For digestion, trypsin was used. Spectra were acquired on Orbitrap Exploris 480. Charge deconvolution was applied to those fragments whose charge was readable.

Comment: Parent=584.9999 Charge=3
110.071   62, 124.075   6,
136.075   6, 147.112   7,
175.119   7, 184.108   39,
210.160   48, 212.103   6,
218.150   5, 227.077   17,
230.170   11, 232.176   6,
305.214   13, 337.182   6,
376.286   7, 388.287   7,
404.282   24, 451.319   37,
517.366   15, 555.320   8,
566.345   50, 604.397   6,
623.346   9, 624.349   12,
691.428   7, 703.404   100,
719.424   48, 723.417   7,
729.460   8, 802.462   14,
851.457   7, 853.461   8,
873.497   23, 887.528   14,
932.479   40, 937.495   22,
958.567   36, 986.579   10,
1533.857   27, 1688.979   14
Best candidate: [+304.2071]-VLSDM[+15.9949]AIHDK[+304.2071] - 99%
Modifications: a TMTpro tag on the N-terminus, oxidation on M5 and a TMTpro tag on K10
Calculated monoisotopic mass: 1751.9737 Da
Precursor error: +2.4 ppm
Explained intensity: 57%
Cleavages seen: 9 of 9
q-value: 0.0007
Labelled peaks: 451.319 is y1 +K[+304.2071] | 566.345 is y2 +D | 703.404 is y3 +H | 887.528 is y5 +AI | 404.282 is b1 +[+304.2071]-V | 517.366 is b2 +L | 604.397 is b3 +S | 719.424 is b4 +D | 937.495 is b6 +M[+15.9949]A | 802.462 is b5-CH4SO | 873.497 is b6-CH4SO | 986.579 is b7-CH4SO | 376.286 is a1 | 691.428 is a4 | 110.071 is immonium H | 305.214 is intact tag